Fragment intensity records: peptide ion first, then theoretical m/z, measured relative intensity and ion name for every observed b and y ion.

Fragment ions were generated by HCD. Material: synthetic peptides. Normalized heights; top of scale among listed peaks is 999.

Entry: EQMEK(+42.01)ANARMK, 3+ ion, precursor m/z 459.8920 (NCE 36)
147.113 ... 310 "y1"
258.108 ... 30 "b2"
278.153 ... 60 "y2"
310.171 ... 50 "y5^2"
345.689 ... 120 "y6^2"
430.742 ... 240 "y7^2"
434.254 ... 170 "y3"
495.263 ... 100 "y8^2"
505.292 ... 290 "y4"
560.784 ... 140 "y9^2"
619.334 ... 559 "y5"
690.372 ... 999 "y6"
860.477 ... 330 "y7"
989.520 ... 130 "y8"

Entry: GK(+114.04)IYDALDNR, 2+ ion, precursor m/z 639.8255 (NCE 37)
175.119 ... 150 "y1"
289.162 ... 829 "y2"
300.167 ... 290 "b2"
404.189 ... 110 "y3"
413.251 ... 170 "b3"
517.273 ... 90 "y4"
588.310 ... 669 "y5"
703.337 ... 380 "y6"
866.400 ... 999 "y7"
979.484 ... 939 "y8"

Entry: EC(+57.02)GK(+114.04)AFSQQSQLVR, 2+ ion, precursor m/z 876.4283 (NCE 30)
175.119 ... 280 "y1"
274.187 ... 160 "y2"
290.081 ... 90 "b2"
347.102 ... 20 "b3"
387.271 ... 180 "y3"
515.330 ... 90 "y4"
589.240 ... 90 "b4"
602.362 ... 270 "y5"
660.277 ... 90 "b5"
703.381 ... 60 "y11^2"
730.421 ... 290 "y6"
731.892 ... 100 "y12^2"
807.345 ... 70 "b6"
811.907 ... 40 "y13^2"
858.479 ... 310 "y7"
894.377 ... 20 "b7"
945.511 ... 959 "y8"
1022.436 ... 20 "b8"
1092.580 ... 939 "y9"
1163.617 ... 999 "y10"
1405.755 ... 20 "y11"
1462.776 ... 110 "y12"

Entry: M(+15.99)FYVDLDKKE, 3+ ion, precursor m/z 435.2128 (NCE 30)
148.060 ... 385 "y1"
202.629 ... 193 "y3^2"
260.142 ... 96 "y4^2"
276.155 ... 578 "y2"
295.111 ... 217 "b2"
316.684 ... 999 "y5^2"
374.198 ... 337 "y6^2"
404.250 ... 590 "y3"
423.732 ... 554 "y7^2"
458.174 ... 229 "b3"
505.264 ... 349 "y8^2"
519.277 ... 831 "y4"
557.243 ... 48 "b4"
578.798 ... 120 "y9^2"
632.361 ... 361 "y5"
672.270 ... 48 "b5"
747.388 ... 554 "y6"
846.457 ... 193 "y7"
1009.520 ... 36 "y8"

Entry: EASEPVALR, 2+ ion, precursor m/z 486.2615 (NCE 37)
175.119 ... 180 "y1"
201.087 ... 70 "b2"
278.184 ... 190 "y5^2"
288.119 ... 20 "b3"
288.203 ... 60 "y2"
359.240 ... 260 "y3"
458.309 ... 160 "y4"
555.361 ... 999 "y5"
684.404 ... 50 "y6"
771.436 ... 190 "y7"
842.473 ... 20 "y8"

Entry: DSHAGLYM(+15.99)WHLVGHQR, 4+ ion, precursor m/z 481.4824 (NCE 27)
175.119 ... 111 "y1"
203.066 ... 42 "b2"
220.622 ... 250 "y3^2"
249.133 ... 111 "y4^2"
282.828 ... 139 "y7^3"
298.667 ... 55 "y5^2"
303.178 ... 416 "y2"
340.125 ... 389 "b3"
344.854 ... 111 "y8^3"
355.209 ... 222 "y6^2"
372.669 ... 83 "b7^2"
393.866 ... 125 "y9^3"
411.162 ... 264 "b4"
423.738 ... 902 "y7^2"
440.236 ... 139 "y3"
446.187 ... 83 "b8^2"
448.221 ... 513 "y10^3"
468.184 ... 347 "b5"
485.915 ... 194 "y11^3"
497.258 ... 597 "y4"
504.922 ... 264 "y12^3"
516.778 ... 999 "y8^2"
528.602 ... 291 "y13^3"
540.917 ... 69 "b14^3"
574.288 ... 264 "y14^3"
581.268 ... 721 "b6"
590.296 ... 846 "y9^2"
596.326 ... 430 "y5"
603.298 ... 42 "y15^3"
607.756 ... 139 "b10^2"
664.298 ... 111 "b11^2"
671.827 ... 971 "y10^2"
709.410 ... 347 "y6"
713.832 ... 14 "b12^2"
728.369 ... 97 "y11^2"
742.343 ... 125 "b13^2"
744.331 ... 347 "b7"
756.880 ... 194 "y12^2"
792.399 ... 28 "y13^2"
846.469 ... 83 "y7"
891.367 ... 97 "b8"
1032.549 ... 28 "y8"

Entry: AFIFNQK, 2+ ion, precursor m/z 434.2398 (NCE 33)
147.113 ... 170 "y1"
219.113 ... 390 "b2"
275.171 ... 220 "y2"
325.187 ... 20 "y5^2"
332.197 ... 20 "b3"
389.214 ... 500 "y3"
536.283 ... 999 "y4"
649.367 ... 729 "y5"
796.435 ... 60 "y6"

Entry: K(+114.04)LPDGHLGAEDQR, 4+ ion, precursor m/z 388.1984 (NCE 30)
175.119 ... 130 "y1"
274.127 ... 10 "y4^2"
303.178 ... 999 "y2"
309.154 ... 10 "y8^3"
356.229 ... 80 "b2"
394.698 ... 10 "y7^2"
398.855 ... 140 "y11^3"
418.204 ... 140 "y3"
463.228 ... 90 "y8^2"
466.751 ... 20 "b8^2"
491.739 ... 100 "y9^2"
547.247 ... 120 "y4"
549.252 ... 220 "y10^2"
597.779 ... 240 "y11^2"
618.284 ... 130 "y5"
675.306 ... 859 "y6"
788.390 ... 400 "y7"
982.470 ... 40 "y9"
1097.497 ... 30 "y10"

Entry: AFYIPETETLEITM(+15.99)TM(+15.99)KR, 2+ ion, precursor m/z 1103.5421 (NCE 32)
175.119 ... 50 "y1"
219.113 ... 480 "b2"
303.214 ... 20 "y2"
382.176 ... 999 "b3"
450.249 ... 30 "y3"
495.260 ... 40 "b4"
551.297 ... 30 "y4"
628.323 ... 20 "y10^2"
698.332 ... 20 "y5"
743.368 ... 60 "y12^2"
799.380 ... 90 "y6"
856.416 ... 360 "y14^2"
912.464 ... 70 "y7"
912.958 ... 30 "y15^2"
1041.507 ... 80 "y8"
1154.591 ... 50 "y9"
1255.638 ... 70 "y10"
1294.620 ... 20 "b11"
1384.681 ... 30 "y11"
1485.729 ... 30 "y12"
1711.824 ... 290 "y14"

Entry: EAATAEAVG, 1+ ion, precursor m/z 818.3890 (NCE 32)
201.087 ... 579 "b2"
272.124 ... 999 "b3"
373.172 ... 799 "b4"
444.209 ... 260 "b5"
573.251 ... 470 "b6"
644.289 ... 310 "b7"

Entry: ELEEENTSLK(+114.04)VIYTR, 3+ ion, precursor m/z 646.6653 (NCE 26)
175.119 ... 70 "y1"
243.134 ... 210 "b2"
276.167 ... 220 "y2"
372.177 ... 60 "b3"
439.230 ... 959 "y3"
447.264 ... 589 "y6^2"
503.806 ... 190 "y7^2"
547.322 ... 190 "y8^2"
552.314 ... 999 "y4"
597.846 ... 140 "y9^2"
651.382 ... 939 "y5"
654.867 ... 210 "y10^2"
719.388 ... 350 "y11^2"
783.910 ... 500 "y12^2"
848.431 ... 679 "y13^2"
893.520 ... 300 "y6"
904.973 ... 50 "y14^2"
1006.604 ... 130 "y7"
1093.636 ... 160 "y8"
1194.684 ... 40 "y9"

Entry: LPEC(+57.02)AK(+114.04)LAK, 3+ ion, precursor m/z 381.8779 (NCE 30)
147.113 ... 999 "y1"
211.144 ... 150 "b2"
218.150 ... 979 "y2"
331.234 ... 739 "y3"
340.187 ... 100 "b3"
402.723 ... 80 "y6^2"
407.200 ... 70 "b6^2"
500.217 ... 120 "b4"
515.771 ... 929 "y8^2"
571.254 ... 120 "b5"
573.372 ... 230 "y4"
644.409 ... 340 "y5"
804.440 ... 719 "y6"
813.392 ... 170 "b6"
933.482 ... 559 "y7"

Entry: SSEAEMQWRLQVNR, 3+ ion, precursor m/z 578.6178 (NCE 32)
175.071 ... 150 "b2"
175.119 ... 70 "y1"
289.162 ... 10 "y2"
304.114 ... 50 "b3"
375.151 ... 20 "b4"
388.230 ... 30 "y3"
393.241 ... 60 "y6^2"
486.280 ... 140 "y7^2"
516.289 ... 30 "y4"
550.310 ... 170 "y8^2"
615.830 ... 450 "y9^2"
629.373 ... 50 "y5"
680.351 ... 490 "y10^2"
715.870 ... 999 "y11^2"
780.391 ... 629 "y12^2"
823.907 ... 100 "y13^2"